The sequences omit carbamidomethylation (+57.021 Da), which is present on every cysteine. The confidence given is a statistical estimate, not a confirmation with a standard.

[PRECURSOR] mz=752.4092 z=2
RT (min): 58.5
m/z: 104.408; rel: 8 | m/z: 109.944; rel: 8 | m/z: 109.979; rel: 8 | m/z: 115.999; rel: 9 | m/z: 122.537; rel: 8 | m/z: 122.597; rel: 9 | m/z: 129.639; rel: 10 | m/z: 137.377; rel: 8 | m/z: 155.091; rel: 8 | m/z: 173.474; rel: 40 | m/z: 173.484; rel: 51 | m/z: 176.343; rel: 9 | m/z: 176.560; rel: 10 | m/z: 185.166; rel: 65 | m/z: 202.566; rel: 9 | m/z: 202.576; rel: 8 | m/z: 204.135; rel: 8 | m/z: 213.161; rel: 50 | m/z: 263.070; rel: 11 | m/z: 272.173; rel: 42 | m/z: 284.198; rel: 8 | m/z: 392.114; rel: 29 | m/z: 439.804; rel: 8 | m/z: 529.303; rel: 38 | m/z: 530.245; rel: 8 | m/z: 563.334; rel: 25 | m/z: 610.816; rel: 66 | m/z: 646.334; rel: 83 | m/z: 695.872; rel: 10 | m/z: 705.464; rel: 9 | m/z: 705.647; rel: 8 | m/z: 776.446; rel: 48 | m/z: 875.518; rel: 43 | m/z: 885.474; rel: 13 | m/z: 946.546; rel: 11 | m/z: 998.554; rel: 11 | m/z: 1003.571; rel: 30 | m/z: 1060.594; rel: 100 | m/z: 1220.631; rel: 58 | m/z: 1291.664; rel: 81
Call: LVACGGAVNVYKPR (very high)
Modified residues: only the fixed ones
Formula: C66H110N20O18S
Precursor error: +0.7 ppm
Explained intensity: 68%
Backbone bonds with an ion: 10 of 13
Measured neutral mass: 1502.804 Da
Assignments: 272.17: y2, 563.33: y4, 776.45: y6, 875.52: y7, 946.55: y8, 1003.57: y9, 1060.59: y10, 1220.63: y11, 610.82: y11^2, 1291.66: y12, 646.33: y12^2, 695.87: y13^2, 213.16: b2, 284.20: b3, 185.17: a2

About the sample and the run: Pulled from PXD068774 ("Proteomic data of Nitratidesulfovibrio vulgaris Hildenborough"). Derived from Nitratidesulfovibrio vulgaris str. Hildenborough. Conditions of this sample: strain: Hildenborough DSM 644; material: whole cell pellet; treatment: no sulfamethoxazole; dose: 0 µM; medium: hydrogen, acetate, sulfate; time: day 31, late stationary phase; extract: tryptic digest of crude extract. Digestion: trypsin. For these measurements the instrument was Orbitrap Fusion and fragmentation was done by HCD.